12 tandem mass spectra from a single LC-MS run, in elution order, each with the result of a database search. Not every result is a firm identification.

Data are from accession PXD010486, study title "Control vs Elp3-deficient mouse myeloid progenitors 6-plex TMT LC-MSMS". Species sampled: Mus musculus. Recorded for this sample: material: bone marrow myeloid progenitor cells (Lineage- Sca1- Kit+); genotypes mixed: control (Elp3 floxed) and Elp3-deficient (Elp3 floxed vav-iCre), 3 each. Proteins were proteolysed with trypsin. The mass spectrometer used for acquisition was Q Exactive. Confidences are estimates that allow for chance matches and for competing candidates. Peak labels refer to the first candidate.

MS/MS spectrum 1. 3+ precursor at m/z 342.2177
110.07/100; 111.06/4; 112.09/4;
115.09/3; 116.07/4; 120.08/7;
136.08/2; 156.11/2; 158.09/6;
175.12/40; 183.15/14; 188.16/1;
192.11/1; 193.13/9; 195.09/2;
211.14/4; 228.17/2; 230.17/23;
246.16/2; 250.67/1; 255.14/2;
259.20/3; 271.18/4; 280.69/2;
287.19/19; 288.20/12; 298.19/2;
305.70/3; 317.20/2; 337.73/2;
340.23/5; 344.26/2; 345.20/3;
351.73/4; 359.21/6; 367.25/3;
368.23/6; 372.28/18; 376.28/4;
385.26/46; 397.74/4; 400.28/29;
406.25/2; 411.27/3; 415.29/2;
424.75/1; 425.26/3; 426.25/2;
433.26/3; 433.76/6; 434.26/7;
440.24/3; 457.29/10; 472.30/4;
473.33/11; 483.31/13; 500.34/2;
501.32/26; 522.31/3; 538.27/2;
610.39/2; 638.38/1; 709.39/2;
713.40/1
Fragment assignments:
175.12  y1 +R
288.20  y2 +I
385.26  y3 +P
193.13  y3^2
522.31  y4 +H
246.16  y6^3 +LT
287.19  b1 +[TMT6plex]-G
400.28  b2 +L
501.32  b3 +T
158.09  y1-17
271.18  y2-17
367.25  y3-18
483.31  b3-18
359.21  b5-18^2
259.20  a1
372.28  a2
473.33  a3
183.15  PI-28 internal
211.14  PI internal
110.07  H immonium
112.09  R-17 immonium
230.17  cleaved tag
Proposed peptides:
* [TMT6plex]-GLTHPIR selected as M+2, 0.99
Formula: C43[13C]4H80N13[15N]O11; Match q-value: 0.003; Measured neutral mass: 1023.631 Da (M+2 peak)

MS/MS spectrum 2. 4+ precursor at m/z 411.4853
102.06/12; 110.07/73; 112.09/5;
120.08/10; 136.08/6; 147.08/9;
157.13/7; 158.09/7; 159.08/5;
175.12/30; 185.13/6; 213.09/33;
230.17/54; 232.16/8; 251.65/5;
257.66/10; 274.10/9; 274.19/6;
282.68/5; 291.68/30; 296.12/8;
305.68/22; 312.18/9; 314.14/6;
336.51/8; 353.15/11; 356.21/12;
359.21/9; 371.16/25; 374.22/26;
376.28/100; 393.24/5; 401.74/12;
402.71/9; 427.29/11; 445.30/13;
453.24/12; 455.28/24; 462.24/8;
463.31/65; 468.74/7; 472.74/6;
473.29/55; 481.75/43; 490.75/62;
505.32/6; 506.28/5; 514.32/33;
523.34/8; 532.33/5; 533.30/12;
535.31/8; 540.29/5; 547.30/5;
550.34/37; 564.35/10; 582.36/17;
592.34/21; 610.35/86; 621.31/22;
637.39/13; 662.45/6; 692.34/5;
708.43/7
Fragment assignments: none made
Proposed peptides: no confident match
Measured neutral mass: 1641.912 Da

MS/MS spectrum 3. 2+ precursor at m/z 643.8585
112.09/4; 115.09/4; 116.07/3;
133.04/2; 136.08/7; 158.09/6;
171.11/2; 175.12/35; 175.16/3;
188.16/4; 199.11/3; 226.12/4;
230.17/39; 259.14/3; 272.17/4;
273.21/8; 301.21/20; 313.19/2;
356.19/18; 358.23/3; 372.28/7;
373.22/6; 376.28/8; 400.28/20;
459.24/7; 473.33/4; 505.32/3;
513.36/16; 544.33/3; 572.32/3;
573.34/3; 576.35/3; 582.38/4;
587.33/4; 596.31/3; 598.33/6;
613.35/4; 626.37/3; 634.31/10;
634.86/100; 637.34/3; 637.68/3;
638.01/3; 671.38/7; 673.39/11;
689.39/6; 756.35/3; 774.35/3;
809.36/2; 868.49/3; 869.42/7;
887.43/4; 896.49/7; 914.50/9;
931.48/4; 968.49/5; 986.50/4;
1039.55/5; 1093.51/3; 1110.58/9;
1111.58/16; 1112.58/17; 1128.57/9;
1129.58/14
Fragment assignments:
175.12  y1 +R
373.22  y3 +PT
774.35  y6 +C[Carbamidomethyl]P[Oxidation]Q
986.50  y8 +VL
301.21  b1 +[TMT6plex]-A
400.28  b2 +V
513.36  b3 +L
673.39  b4 +C[Carbamidomethyl]
914.50  b6 +P[Oxidation]Q
158.09  y1-17
259.14  y2-17
356.19  y3-17
596.31  y5-18
756.35  y6-18
869.42  y7-18
968.49  y8-18
896.49  b6-18
273.21  a1
372.28  a2
634.86  p-18^2
171.11  PT-28 internal
199.11  PT internal
226.12  QP internal
112.09  R-17 immonium
133.04  C(cam) immonium
230.17  cleaved tag
Proposed peptides:
* [TMT6plex]-AVLC[Carbamidomethyl]P[Oxidation]QPTR, 0.70
* other, 0.30
Measured neutral mass: 1285.702 Da

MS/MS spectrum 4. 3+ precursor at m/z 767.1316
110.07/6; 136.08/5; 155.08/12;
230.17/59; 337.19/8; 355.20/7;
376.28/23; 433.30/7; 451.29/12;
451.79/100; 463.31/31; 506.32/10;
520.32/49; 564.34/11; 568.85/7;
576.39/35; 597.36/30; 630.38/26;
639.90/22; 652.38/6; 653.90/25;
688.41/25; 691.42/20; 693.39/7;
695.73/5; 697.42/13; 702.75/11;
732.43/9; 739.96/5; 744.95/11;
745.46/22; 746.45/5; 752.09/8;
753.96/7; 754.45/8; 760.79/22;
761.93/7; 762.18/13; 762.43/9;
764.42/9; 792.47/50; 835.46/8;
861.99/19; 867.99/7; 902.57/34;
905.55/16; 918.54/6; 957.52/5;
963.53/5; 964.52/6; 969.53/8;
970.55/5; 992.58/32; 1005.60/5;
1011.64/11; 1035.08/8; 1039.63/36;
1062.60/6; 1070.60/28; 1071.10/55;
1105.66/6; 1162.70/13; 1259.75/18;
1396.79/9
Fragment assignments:
376.28  y1 +K[TMT6plex]
463.31  y2 +S
576.39  y3 +L
691.42  y4 +D
792.47  y5 +T
905.55  y6 +I
992.58  y7 +S
1105.66  y8 +I
1162.70  y9 +G
1259.75  y10 +P
630.38  y10^2
1396.79  y11 +H
902.57  b4
451.79  b4^2
1039.63  b5 +H
520.32  b5^2
568.85  b6^2 +P
597.36  b7^2 +G
653.90  b8^2 +I
697.42  b9^2 +S
753.96  b10^2 +I
861.99  b12^2 +TD
918.54  b13^2 +L
688.41  b9-18^2
744.95  b10-18^2
1011.64  a5
760.79  p-18^3
155.08  PG internal
355.20  PGIS internal
110.07  H immonium
230.17  cleaved tag
745.46  b10-18^2 isotope
754.45  b10^2 isotope
Proposed peptides:
* [TMT6plex]-IK[TMT6plex]SDHPGISITDLSK[TMT6plex] selected as M+1, 0.99
Formula: C94[13C]12H179N22[15N]3O30; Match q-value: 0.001; Measured neutral mass: 2298.373 Da (M+1 peak)

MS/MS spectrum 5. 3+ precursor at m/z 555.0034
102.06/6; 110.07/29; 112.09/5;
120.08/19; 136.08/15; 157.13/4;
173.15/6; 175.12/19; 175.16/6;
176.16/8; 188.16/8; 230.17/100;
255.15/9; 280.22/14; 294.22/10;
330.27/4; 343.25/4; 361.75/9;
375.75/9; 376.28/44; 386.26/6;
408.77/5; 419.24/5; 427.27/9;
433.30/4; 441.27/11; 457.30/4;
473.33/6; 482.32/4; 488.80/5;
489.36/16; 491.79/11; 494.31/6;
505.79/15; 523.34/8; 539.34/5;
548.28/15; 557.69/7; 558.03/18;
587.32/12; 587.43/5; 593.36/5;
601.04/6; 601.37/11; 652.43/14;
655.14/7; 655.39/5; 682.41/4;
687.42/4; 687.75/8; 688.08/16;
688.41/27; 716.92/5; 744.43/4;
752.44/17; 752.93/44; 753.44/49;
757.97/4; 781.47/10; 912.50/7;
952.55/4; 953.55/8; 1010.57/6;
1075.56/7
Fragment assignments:
376.28  y1 +K[TMT6plex]
489.36  y2 +L
652.43  y3 +Y
781.47  y4 +E
912.50  y5 +M
1075.56  y6 +Y
587.43  b1 +[TMT6plex]-K[TMT6plex]
294.22  b1^2
375.75  b2^2 +Y
441.27  b3^2 +M
1010.57  b4 +E
505.79  b4^2
587.32  b5^2 +Y
102.06  E immonium
136.08  Y immonium
230.17  cleaved tag
Proposed peptides:
* [TMT6plex]-K[TMT6plex]YMEYLK[TMT6plex] selected as M+1, 0.99
Formula: C70[13C]12H131N12[15N]3O18S; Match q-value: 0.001; Measured neutral mass: 1661.988 Da (M+1 peak)

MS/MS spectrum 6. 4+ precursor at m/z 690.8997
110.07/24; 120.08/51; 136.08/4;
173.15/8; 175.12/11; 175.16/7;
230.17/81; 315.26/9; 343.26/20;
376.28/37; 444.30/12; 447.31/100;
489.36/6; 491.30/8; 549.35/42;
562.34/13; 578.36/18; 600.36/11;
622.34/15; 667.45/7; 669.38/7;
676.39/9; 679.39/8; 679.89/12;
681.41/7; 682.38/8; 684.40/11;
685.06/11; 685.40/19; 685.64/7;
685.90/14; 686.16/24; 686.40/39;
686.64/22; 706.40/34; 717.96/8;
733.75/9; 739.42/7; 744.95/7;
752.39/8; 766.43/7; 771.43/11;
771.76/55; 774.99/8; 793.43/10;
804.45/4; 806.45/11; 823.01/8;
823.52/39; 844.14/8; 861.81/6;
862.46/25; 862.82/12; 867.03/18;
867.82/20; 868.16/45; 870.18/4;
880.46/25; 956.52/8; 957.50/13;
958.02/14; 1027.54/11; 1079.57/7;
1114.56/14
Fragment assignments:
376.28  y1 +K[TMT6plex]
447.31  y2 +A
562.34  y3 +N[Deamidated]
667.45  y6^2 +GK[TMT6plex]K[TMT6plex]
717.96  y7^2 +T
774.99  y8^2 +N
823.52  y9^2 +P
549.35  y9^3
867.03  y10^2 +S
578.36  y10^3
685.40  y13^3 +SSF
806.45  y16^3 +TFD
343.26  b1 +[TMT6plex]-L
444.30  b2 +T
706.40  b4 +FD
793.43  b5 +S
880.46  b6 +S
1027.54  b7 +F
1114.56  b8 +S
771.76  b15^3
862.46  b6-18
315.26  a1
686.40  p-17^4
120.08  F immonium
230.17  cleaved tag
Proposed peptides:
* [TMT6plex]-LTFDSSFSPNTGK[TMT6plex]K[TMT6plex]N[Deamidated]AK[TMT6plex] selected as M+1, 0.90
Formula: C113[13C]16H207N25[15N]4O36; Measured neutral mass: 2759.570 Da (M+1 peak)

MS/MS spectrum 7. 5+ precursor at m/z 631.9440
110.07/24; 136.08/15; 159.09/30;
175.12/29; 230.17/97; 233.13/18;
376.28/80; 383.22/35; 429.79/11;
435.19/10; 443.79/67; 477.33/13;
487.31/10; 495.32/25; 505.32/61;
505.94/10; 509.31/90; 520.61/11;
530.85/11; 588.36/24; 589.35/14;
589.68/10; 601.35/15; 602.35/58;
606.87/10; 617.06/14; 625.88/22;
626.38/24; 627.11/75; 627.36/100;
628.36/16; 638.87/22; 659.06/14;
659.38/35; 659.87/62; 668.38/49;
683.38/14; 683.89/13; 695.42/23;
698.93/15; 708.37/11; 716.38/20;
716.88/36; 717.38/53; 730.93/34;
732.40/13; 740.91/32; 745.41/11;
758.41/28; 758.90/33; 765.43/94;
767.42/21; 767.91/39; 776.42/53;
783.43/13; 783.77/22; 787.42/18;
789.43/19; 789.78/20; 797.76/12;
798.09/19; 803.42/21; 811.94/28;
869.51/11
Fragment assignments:
376.28  y1 +K[TMT6plex]
505.32  y2 +E
668.38  y3 +Y
765.43  y4 +P
383.22  y4^2
625.88  y6^2 +K[TMT6plex]Q
740.91  y8^2 +DD
776.42  y9^2 +A
811.94  y10^2 +A
443.79  b4^2
509.31  b5^2 +M
602.35  b6^2 +W
659.87  b7^2 +N[Deamidated]
716.88  b8^2 +N
797.76  b15^3
487.31  y2-18
767.91  y9-17^2
803.42  y10-17^2
708.37  b8-17^2
758.41  b9-18^2
758.90  b9-17^2
601.35  DK[TMT6plex]Q internal
716.38  DDK[TMT6plex]Q internal
136.08  Y immonium
159.09  W immonium
230.17  cleaved tag
626.38  y6^2 isotope
717.38  b8^2 isotope
798.09  b15^3 isotope
Proposed peptides:
* [TMT6plex]-K[TMT6plex]LGEMWN[Deamidated]NTAADDK[TMT6plex]QPYEK[TMT6plex], 0.80
* [TMT6plex]-K[TMT6plex]LGEMWNN[Deamidated]TAADDK[TMT6plex]QPYEK[TMT6plex], 0.15
These differ only in where the modification sits.
Measured neutral mass: 3154.684 Da

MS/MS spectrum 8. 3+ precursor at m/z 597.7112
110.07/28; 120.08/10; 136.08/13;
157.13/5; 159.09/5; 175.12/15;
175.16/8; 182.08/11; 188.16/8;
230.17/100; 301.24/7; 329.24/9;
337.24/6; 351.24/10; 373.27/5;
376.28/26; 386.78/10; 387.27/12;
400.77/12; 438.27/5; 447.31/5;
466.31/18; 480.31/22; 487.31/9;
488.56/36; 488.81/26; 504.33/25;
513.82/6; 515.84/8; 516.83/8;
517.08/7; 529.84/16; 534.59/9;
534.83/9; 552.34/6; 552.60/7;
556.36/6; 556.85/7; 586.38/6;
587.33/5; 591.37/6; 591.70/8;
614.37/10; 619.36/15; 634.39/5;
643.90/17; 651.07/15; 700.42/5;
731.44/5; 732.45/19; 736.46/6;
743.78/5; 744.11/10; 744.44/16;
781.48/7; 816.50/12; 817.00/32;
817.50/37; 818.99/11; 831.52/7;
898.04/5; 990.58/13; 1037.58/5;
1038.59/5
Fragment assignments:
376.28  y1 +K[TMT6plex]
504.33  y2 +Q
619.36  y3 +D
732.45  y4 +I
831.52  y5 +V
731.44  y8^2 +K[TMT6plex]SW
329.24  b1 +[TMT6plex]-V
387.27  b3^2 +K[TMT6plex]S
480.31  b4^2 +W
529.84  b5^2 +V
586.38  b6^2 +I
643.90  b7^2 +D
487.31  y2-17
301.24  a1
591.37  p-18^3
591.70  p-17^3
159.09  W immonium
230.17  cleaved tag
Proposed peptides:
* [TMT6plex]-VK[TMT6plex]SWVIDQK[TMT6plex] selected as M+1, 0.99
Formula: C75[13C]12H143N16[15N]3O20; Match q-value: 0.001; Measured neutral mass: 1790.112 Da (M+1 peak)

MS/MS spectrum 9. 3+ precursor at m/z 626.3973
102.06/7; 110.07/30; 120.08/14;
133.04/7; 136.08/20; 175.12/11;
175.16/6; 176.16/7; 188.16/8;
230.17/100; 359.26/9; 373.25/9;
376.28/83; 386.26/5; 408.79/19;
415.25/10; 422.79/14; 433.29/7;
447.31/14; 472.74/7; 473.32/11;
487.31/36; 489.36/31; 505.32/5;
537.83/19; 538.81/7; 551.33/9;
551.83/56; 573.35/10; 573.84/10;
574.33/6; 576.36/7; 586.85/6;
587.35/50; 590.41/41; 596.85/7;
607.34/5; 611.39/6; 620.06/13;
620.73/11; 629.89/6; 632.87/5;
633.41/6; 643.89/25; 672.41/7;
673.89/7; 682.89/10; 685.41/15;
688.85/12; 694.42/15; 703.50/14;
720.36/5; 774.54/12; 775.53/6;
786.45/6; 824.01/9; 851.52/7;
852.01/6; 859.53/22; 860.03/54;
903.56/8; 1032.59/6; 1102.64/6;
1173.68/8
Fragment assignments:
376.28  y1 +K[TMT6plex]
489.36  y2 +I
590.41  y3 +T
703.50  y4 +L
774.54  y5 +A
903.56  y6 +E
1032.59  y7 +E
373.25  b3^2 +[TMT6plex]-GK[TMT6plex]T
422.79  b4^2 +V
487.31  b5^2 +E
1102.64  b6 +E
551.83  b6^2
1173.68  b7 +A
587.35  b7^2
643.89  b8^2 +L
694.42  b9^2 +T
359.26  y1-17
685.41  b9-18^2
620.06  p-18^3
102.06  E immonium
230.17  cleaved tag
Proposed peptides:
* [TMT6plex]-GK[TMT6plex]TVEEALTIK[TMT6plex] selected as M+1, 0.99
Formula: C76[13C]12H153N16[15N]3O24; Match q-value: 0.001; Measured neutral mass: 1876.170 Da (M+1 peak)

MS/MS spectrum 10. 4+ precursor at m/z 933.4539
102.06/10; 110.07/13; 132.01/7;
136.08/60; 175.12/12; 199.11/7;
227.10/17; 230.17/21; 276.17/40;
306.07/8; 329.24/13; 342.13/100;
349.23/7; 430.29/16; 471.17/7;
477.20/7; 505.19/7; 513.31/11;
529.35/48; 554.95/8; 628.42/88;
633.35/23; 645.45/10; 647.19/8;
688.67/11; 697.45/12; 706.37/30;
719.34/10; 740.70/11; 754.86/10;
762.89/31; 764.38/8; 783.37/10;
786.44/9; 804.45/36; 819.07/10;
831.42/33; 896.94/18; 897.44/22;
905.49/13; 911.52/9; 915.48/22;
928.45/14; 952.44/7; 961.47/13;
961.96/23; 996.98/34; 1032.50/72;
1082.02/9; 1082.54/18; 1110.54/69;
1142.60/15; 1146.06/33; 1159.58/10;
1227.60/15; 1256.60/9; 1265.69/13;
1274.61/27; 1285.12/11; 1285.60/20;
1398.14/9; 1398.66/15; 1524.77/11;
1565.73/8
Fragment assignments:
175.12  y1 +R
276.17  y2 +T
706.37  y6
1265.69  y9 +SK[TMT6plex]D
633.35  y9^2
1524.77  y12 +GSD
762.89  y12^2
831.42  y13^2 +H
896.94  y14^2 +M
961.47  y15^2 +E
996.98  y16^2 +A
1032.50  y17^2 +A
688.67  y17^3
1082.02  y18^2 +V
1110.54  y19^2 +G
740.70  y19^3
1146.06  y20^2 +A
764.38  y20^3
1227.60  y21^2 +Y
1285.12  y22^2 +D
329.24  b1 +[TMT6plex]-V
430.29  b2 +T
529.35  b3 +V
628.42  b4 +V
1159.58  b8
1274.61  b9 +D
1565.73  b12 +YAG
952.44  y15-18^2
1256.60  b9-18
928.45  p-17^4
102.06  E immonium
110.07  H immonium
136.08  Y immonium
230.17  cleaved tag
897.44  y14^2 isotope
961.96  y15^2 isotope
Proposed peptides:
* [TMT6plex]-VTVVC[Carbamidomethyl]EP[Oxidation]EDYAGVAAEMHGSDSK[TMT6plex]DTSLETR selected as M+3, 0.99
Formula: C150[13C]8H253N39[15N]2O58S2; Measured neutral mass: 3729.786 Da (M+3 peak)

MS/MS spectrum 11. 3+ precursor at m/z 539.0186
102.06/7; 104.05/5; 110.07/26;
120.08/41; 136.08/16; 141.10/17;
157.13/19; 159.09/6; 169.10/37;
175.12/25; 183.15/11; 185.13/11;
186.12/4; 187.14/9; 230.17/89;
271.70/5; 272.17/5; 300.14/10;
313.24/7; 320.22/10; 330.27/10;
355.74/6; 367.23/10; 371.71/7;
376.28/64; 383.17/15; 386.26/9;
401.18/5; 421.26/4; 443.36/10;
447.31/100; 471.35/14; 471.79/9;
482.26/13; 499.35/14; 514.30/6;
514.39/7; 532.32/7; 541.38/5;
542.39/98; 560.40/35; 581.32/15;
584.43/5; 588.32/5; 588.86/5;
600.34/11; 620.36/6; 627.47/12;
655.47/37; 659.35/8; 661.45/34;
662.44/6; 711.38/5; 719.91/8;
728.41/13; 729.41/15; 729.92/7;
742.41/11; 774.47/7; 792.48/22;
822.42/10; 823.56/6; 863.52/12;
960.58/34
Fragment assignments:
376.28  y1 +K[TMT6plex]
447.31  y2 +A
560.40  y3 +I
661.45  y4 +T
792.48  y5 +M
863.52  y6 +A
960.58  y7 +P
185.13  b2 +AL
542.39  b3 +K[TMT6plex]
271.70  b3^2
655.47  b4 +I
823.56  b6 +PA
774.47  y5-18
471.79  y7-18^2
157.13  a2
514.39  a3
627.47  a4
141.10  PA-28 internal
169.10  PA internal
300.14  PAM internal
401.18  PAMT internal
443.36  LK[TMT6plex]-28 internal
471.35  LK[TMT6plex] internal
584.43  LK[TMT6plex]I internal
104.05  M immonium
230.17  cleaved tag
Proposed peptides:
* ALK[TMT6plex]IPAMTIAK[TMT6plex], 0.99
Formula: C69[13C]8H137N15[15N]2O17S; Error: +2.0 ppm; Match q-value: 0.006; Measured neutral mass: 1614.034 Da

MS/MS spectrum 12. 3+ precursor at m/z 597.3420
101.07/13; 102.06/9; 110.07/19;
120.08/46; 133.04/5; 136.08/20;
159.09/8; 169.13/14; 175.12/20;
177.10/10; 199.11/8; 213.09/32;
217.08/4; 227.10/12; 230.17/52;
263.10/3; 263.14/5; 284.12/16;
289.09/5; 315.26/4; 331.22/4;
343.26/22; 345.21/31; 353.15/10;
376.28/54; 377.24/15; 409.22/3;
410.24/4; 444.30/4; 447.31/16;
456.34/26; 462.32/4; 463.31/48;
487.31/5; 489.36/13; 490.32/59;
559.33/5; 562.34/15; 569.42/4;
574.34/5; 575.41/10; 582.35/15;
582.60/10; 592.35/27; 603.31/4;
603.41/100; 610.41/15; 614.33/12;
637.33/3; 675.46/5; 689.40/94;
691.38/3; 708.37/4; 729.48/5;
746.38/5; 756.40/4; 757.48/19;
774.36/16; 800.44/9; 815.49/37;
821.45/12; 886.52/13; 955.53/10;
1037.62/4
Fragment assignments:
376.28  y1 +K[TMT6plex]
463.31  y2 +S
592.35  y3 +E
689.40  y4 +P
345.21  y4^2
377.24  b1 +[TMT6plex]-F
490.32  b2 +L
603.41  b3 +I
815.49  b5 +PN[Deamidated]
886.52  b6 +A
574.34  y3-18
800.44  y5-17
462.32  a2
575.41  a3
199.11  PE-28 internal
213.09  PN[Deamidated] internal
217.08  ES internal
227.10  PE internal
284.12  PN[Deamidated]A internal
101.07  Q immonium
102.06  E immonium
120.08  F immonium
230.17  cleaved tag
Proposed peptides:
* [TMT6plex]-FLIPN[Deamidated]ASQPESK[TMT6plex], 0.98
Formula: C76[13C]8H134N16[15N]2O24; Error: +0.8 ppm; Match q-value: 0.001; Measured neutral mass: 1789.004 Da